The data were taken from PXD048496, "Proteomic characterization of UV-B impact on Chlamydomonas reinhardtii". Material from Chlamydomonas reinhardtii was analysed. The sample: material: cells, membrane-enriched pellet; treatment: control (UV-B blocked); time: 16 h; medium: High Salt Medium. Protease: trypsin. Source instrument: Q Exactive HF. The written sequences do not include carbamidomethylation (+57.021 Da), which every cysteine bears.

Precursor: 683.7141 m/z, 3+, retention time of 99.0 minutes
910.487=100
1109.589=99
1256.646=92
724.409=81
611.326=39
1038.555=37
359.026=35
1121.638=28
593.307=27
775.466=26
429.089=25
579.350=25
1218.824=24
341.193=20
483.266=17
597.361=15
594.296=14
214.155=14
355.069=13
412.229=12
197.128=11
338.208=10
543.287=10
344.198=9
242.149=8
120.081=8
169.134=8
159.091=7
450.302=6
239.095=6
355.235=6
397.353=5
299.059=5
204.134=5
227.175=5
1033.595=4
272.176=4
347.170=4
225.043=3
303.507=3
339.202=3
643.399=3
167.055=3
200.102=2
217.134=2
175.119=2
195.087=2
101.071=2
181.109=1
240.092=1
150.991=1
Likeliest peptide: QILIEPVFAQWIQAAHGK
Assignment confidence: 0.99
Chemical formula: C97H149N25O24 | Calculated monoisotopic mass: 2048.1207 Da | Precursor error: -0.1 ppm | Intensity explained: 80% | Cleavages seen: 13 of 17 | Source protein: Photosystem I P700 chlorophyll a apoprotein A2 (psaB, P09144) | Protein positions: 453-470
Fragment assignments:
ion	m/z
y8	910.49
y10	1109.59
y11	1256.65
y7	724.41
y6	611.33
y9	1038.56
b10-H2O	1121.64
b7-H2O	775.47
b5-H2O	579.35
y3	341.19
y5	483.27
b5	597.36
y6-NH3	594.30
a2	214.16
y4	412.23
internal PV	197.13
b3-NH3	338.21
internal PVF	344.20
b2	242.15
imm(F)	120.08
internal PV-CO	169.13
imm(W)	159.09
b4-H2O	450.30
b3	355.24
y2	204.13
internal IL	227.18
internal FAQ	347.17
internal AQ	200.10
internal HG	195.09
a1	101.07